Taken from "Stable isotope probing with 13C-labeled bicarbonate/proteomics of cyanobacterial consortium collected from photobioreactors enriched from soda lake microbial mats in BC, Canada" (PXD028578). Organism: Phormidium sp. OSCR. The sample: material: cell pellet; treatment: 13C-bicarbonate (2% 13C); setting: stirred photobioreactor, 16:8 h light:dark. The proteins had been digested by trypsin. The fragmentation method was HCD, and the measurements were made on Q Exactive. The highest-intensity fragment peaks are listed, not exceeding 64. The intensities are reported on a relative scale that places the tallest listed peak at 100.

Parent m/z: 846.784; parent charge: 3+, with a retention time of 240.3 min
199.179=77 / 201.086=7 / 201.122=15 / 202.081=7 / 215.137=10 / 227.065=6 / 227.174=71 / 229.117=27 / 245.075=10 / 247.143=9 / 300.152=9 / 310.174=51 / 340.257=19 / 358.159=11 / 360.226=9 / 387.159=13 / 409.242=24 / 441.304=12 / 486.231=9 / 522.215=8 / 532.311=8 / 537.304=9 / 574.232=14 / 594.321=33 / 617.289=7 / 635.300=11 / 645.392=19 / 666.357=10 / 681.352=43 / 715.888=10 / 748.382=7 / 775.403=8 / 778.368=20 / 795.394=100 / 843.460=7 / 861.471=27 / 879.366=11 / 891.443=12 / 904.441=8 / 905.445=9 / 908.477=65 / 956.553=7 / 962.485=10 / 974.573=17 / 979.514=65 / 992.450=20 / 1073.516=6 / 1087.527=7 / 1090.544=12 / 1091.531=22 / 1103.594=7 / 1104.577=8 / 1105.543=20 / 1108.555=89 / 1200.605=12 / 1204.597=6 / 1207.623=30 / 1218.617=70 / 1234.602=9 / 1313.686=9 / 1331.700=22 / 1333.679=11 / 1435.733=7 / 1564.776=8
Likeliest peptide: IILTGFTDIEDLVEAINSGQVYK (0.99)
Molecular formula: C115H184N26O38
Share of listed intensity explained: 82%
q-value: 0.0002
Measured neutral mass: 2537.330 Da
Residues the ladder does not order: G5-F6, T7-D8, Y22-K23
Assigned peaks: 310.174 = y2+, 409.242 = y3+, 537.304 = y4+, 594.321 = y5+, 681.352 = y6+, 795.394 = y7+, 908.477 = y8+, 979.514 = y9+, 1108.555 = y10+, 1207.623 = y11+, 1435.733 = y13+, 1564.776 = y14+, 227.174 = b2+, 340.257 = b3+, 441.304 = b4+, 645.392 = b6+, 861.471 = b8+, 1103.594 = b10+, 1218.617 = b11+, 1331.700 = b12+, 778.368 = y7-NH3+, 891.443 = y8-NH3+, 962.485 = y9-NH3+, 1090.544 = y10-H2O+, 1091.531 = y10-NH3+, 1204.597 = y22-NH3++, 843.460 = b8-H2O+, 1200.605 = b11-H2O+, 1313.686 = b12-H2O+, 199.179 = a2+, 201.086 = internal EA, 201.122 = internal DI-CO, 202.081 = internal NS, 215.137 = internal LT, 227.065 = internal ED-H2O, 229.117 = internal DI, 245.075 = internal ED, 300.152 = internal VEA, 358.159 = internal DIE, 387.159 = internal NSGQ